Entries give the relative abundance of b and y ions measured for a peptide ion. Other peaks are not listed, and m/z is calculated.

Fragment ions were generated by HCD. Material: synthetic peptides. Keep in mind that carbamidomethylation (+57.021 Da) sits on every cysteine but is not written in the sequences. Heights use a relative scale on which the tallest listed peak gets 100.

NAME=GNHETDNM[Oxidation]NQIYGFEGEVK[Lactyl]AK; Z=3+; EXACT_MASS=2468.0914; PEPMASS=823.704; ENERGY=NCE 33
mz	rel_int %	Annotation
147.11	31.6	y1
218.15	17.0	y2
418.27	49.8	y3
458.17	13.4	b8^2
517.33	27.4	y4
579.22	23.5	b10^2
703.40	54.9	y6
768.29	18.3	b7
832.44	41.0	y7
915.33	30.2	b8
979.51	26.6	y8
1036.53	81.9	y9
1157.43	17.6	b10
1199.59	100.0	y10
1270.51	13.1	b11
1312.68	20.9	y11
//

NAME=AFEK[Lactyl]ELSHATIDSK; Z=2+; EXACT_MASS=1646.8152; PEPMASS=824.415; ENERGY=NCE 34
mz	rel_int %	Annotation
147.11	32.3	y1
219.11	44.1	b2
234.14	100.0	y2
348.16	13.2	b3
349.17	39.8	y3
462.26	12.9	y4
486.26	22.8	y9^2
548.27	14.6	b4
563.30	27.7	y5
634.34	39.5	y6
650.84	11.9	y11^2
677.31	66.4	b5
715.36	14.8	y12^2
771.40	36.6	y7
788.90	9.1	y13^2
790.40	5.9	b6
858.43	45.8	y8
877.43	5.4	b7
971.52	38.8	y9
1014.49	14.6	b8
1085.53	15.6	b9
1100.56	45.8	y10
1186.57	14.3	b10
1299.66	8.0	b11
1300.67	26.2	y11
1414.68	23.7	b12
1429.72	14.7	y12
//

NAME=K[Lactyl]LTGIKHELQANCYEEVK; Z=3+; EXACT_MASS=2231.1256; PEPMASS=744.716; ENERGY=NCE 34
mz	rel_int %	Annotation
147.11	76.1	y1
246.18	71.3	y2
314.21	100.0	b2
375.22	30.1	y3
415.26	59.2	b3
425.76	14.4	b7^2
472.28	24.5	b4
490.28	53.0	b8^2
504.27	35.0	y4
546.82	24.4	b9^2
585.36	15.1	b5
610.85	16.3	b10^2
646.37	13.1	b11^2
667.33	20.2	y5
703.39	5.1	b12^2
909.45	8.9	y15^2
979.56	34.0	b8
1092.64	17.1	b9
1220.70	10.3	b10
1405.78	7.8	b12
//

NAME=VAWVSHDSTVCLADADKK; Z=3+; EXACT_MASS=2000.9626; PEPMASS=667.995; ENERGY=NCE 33
mz	rel_int %	Annotation
147.11	15.3	y1
171.11	37.2	b2
275.21	66.7	y2
324.17	6.4	y6^2
357.19	27.4	b3
380.71	4.0	y7^2
390.23	13.6	y3
456.26	5.5	b4
460.73	18.0	y8^2
461.27	43.6	y4
492.23	4.0	b9^2
576.30	42.5	y5
647.34	100.0	y6
661.82	1.9	y12^2
680.35	3.9	b6
730.35	28.3	y13^2
760.42	65.7	y7
773.86	61.7	y14^2
823.40	31.2	y15^2
864.39	4.2	b16^2
882.41	10.0	b8
916.44	44.3	y16^2
920.45	89.8	y8
951.95	32.2	y17^2
983.46	44.8	b9
1019.52	18.2	y9
1082.53	20.5	b10
1120.57	6.4	y10
1207.60	19.8	y11
1242.56	11.7	b11
1322.63	26.6	y12
1459.68	4.8	y13
1546.72	9.3	y14
//

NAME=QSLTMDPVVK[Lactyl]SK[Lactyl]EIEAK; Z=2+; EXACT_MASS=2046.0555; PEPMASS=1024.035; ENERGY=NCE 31
mz	rel_int %	Annotation
147.11	20.1	y1
216.10	24.1	b2
218.15	22.5	y2
329.18	32.7	b3
347.19	18.0	y3
430.23	17.7	b4
460.28	9.8	y4
561.27	4.3	b5
588.33	1.5	y9^2
589.32	23.8	y5
676.30	15.7	b6
686.39	14.2	y11^2
789.44	13.2	y6
809.42	1.4	y13^2
872.42	6.0	b8
876.47	40.6	y7
916.49	2.8	y15^2
1076.58	27.6	y8
1171.60	2.6	b10
1175.65	17.2	y9
1274.72	2.0	y10
1371.77	100.0	y11
1486.80	33.0	y12
1587.79	1.3	b13
1617.84	11.2	y13
1700.88	5.0	b14
1718.89	9.6	y14
//

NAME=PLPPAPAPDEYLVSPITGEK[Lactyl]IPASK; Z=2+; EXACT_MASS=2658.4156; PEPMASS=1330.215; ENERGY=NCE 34
mz	rel_int %	Annotation
211.14	22.5	b2
234.14	25.5	y2
402.23	100.0	y4
515.32	9.3	y5
715.43	7.1	y6
756.44	10.3	y14^2
1212.68	9.6	y11
1225.15	17.8	y23^2
//

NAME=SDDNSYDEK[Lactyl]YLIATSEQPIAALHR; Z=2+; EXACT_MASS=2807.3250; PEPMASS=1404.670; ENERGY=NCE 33
mz	rel_int %	Annotation
175.12	28.3	y1
312.18	15.2	y2
425.26	10.5	y3
432.14	10.0	b4
496.30	20.4	y4
519.17	13.3	b5
567.34	17.0	y5
777.47	47.1	y7
797.26	5.5	b7
905.53	24.2	y8
926.30	8.0	b8
1034.57	9.3	y9
1121.61	38.3	y10
1126.42	8.6	b9
1222.65	39.5	y11
1293.69	100.0	y12
1406.78	53.8	y13
1519.86	37.6	y14
1682.92	26.0	y15
//

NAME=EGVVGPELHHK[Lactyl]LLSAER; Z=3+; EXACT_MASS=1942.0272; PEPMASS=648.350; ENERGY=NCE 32
mz	rel_int %	Annotation
175.12	26.7	y1
187.07	35.6	b2
286.14	34.8	b3
304.16	3.7	y2
375.20	12.4	y3
442.23	2.5	b5
462.23	16.3	y4
513.29	15.9	y8^2
575.31	8.6	y5
628.33	8.8	b11^2
638.36	5.8	y10^2
688.40	8.6	y6
751.41	23.0	y12^2
779.92	100.0	y13^2
781.41	17.6	b8
820.44	6.9	b15^2
829.45	56.4	y14^2
888.51	4.5	y7
1025.57	12.7	y8
1055.53	1.9	b10
1162.63	17.1	y9
//

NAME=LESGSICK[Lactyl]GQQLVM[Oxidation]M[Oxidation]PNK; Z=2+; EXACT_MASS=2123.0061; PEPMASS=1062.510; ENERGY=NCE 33
mz	rel_int %	Annotation
147.11	11.8	y1
243.13	26.6	b2
261.16	11.6	y2
330.17	11.6	b3
358.21	100.0	y3
474.22	7.4	b5
505.24	34.4	y4
589.29	11.4	y10^2
652.28	41.7	y5
751.35	28.9	y6
864.43	18.1	y7
992.49	9.3	y8
1120.55	8.9	y9
1177.57	53.0	y10
1377.69	19.5	y11
//

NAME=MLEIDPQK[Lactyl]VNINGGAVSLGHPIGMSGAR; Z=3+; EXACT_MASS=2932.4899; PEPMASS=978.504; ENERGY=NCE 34
mz	rel_int %	Annotation
175.12	49.8	y1
245.13	40.5	b2
261.13	6.2	y5^2
346.18	7.0	y7^2
374.17	43.5	b3
578.27	13.1	y6
788.41	100.0	y8
791.40	11.5	b14^2
925.47	9.8	y9
954.00	8.4	y20^2
982.49	24.2	y10
1166.61	20.4	y23^2
1182.60	30.6	y12
1281.67	17.1	y13
1352.71	10.9	y14
1409.73	9.4	y15
1466.75	20.7	y16
1580.80	35.3	y17
1581.79	16.6	b14
1807.92	9.6	y19
//

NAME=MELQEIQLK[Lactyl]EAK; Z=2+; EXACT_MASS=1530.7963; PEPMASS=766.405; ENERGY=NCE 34
mz	rel_int %	Annotation
147.11	8.8	y1
218.15	17.1	y2
261.09	100.0	b2
347.19	15.6	y3
374.17	19.5	b3
502.23	5.1	b4
547.31	39.5	y4
631.28	7.3	b5
660.39	30.9	y5
744.36	1.4	b6
788.45	31.2	y6
901.54	39.0	y7
1030.58	48.1	y8
1158.64	19.9	y9
1271.72	13.5	y10
1400.76	1.8	y11
//

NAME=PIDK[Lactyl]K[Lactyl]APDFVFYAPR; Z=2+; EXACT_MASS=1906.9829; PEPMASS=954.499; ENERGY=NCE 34
mz	rel_int %	Annotation
175.12	9.7	y1
211.14	8.5	b2
272.17	9.5	y2
326.17	22.1	b3
343.21	5.1	y3
506.27	6.2	y4
526.29	25.0	b4
653.34	10.7	y5
726.40	14.6	b5
752.41	4.4	y6
783.40	1.5	b12^2
797.44	8.4	b6
899.48	27.1	y7
1014.50	5.9	y8
1111.56	100.0	y9
1156.59	1.6	b9
1182.59	72.9	y10
1382.71	31.8	y11
1565.79	1.4	b12
1582.83	8.0	y12
1697.85	17.0	y13
//